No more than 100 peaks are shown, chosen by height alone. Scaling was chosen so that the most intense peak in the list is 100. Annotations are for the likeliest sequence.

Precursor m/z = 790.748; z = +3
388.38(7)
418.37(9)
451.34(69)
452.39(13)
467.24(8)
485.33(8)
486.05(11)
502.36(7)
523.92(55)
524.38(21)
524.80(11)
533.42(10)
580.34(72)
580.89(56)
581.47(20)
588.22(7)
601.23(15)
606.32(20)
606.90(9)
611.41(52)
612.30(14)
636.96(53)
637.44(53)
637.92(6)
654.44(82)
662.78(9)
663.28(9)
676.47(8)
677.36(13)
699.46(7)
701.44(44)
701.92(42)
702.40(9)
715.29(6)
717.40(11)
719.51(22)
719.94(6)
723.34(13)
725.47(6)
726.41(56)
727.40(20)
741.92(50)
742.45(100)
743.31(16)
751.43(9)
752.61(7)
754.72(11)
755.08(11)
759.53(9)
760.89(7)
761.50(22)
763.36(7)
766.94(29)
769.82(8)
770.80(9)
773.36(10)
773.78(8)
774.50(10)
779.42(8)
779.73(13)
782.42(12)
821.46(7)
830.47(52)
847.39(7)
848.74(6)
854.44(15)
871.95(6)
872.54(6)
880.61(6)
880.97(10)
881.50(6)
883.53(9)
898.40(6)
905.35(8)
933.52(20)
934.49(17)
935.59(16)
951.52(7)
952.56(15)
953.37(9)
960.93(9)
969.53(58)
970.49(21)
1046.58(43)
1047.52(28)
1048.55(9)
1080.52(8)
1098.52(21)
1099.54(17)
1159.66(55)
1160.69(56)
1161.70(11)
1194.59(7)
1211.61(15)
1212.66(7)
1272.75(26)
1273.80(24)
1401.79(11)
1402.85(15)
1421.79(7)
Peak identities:
451.34,y1 +K[TMTpro]
611.41,y2 +C[Carbamidomethyl]
726.41,y3 +N[Deamidated]
854.44,y4 +Q
969.53,y5 +D
485.33,y5++
1098.52,y6 +E
1211.61,y7 +L
606.32,y7++
662.78,y8++ +I
719.51,y9++ +I
418.37,b1 +[TMTpro]-L
676.47,b3 +EE
933.52,b5 +EQ
1046.58,b6 +I
523.92,b6++
1159.66,b7 +I
580.34,b7++
1272.75,b8 +L
636.96,b8++
1401.79,b9 +E
701.44,b9++
880.61,b12++ +DQN[Deamidated]
1080.52,y6-H2O
1194.59,y7-NH3
452.39,y1 isotope
612.30,y2 isotope
727.40,y3 isotope
970.49,y5 isotope
1047.52,b6 isotope
1099.54,y6 isotope
1212.66,y7 isotope
1273.80,b8 isotope
Best candidate: [TMTpro]-LEEEQIILEDQN[Deamidated]C[Carbamidomethyl]K[TMTpro]
Match probability: 95%
Modified residues: a TMTpro tag on the N-terminus, deamidation on N12, carbamidomethylation on C13 and a TMTpro tag on K14
Elemental formula: C89[13C]14H170N20[15N]4O36S
Theoretical neutral mass: 2369.2281 Da
Share of listed intensity explained: 45%
Bonds covered: 11 of 13
From protein: Myosin-9 (MYH9, P35579)
Residues: 976-989
Observed mass: 2369.222 Da
Residues whose order the peaks leave open: E4-Q5

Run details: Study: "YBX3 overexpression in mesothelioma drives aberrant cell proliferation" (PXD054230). Taxon: Homo sapiens. Conditions of this sample: material: cultured cells; mixed conditions: mesothelioma patient-derived cell lines 7T, 8T, 13T and healthy primary control cells. The proteins underwent trypsin digestion. These are CID spectra acquired on Orbitrap Fusion Lumos. MS2 resolution: low (0.5 m/z tolerance).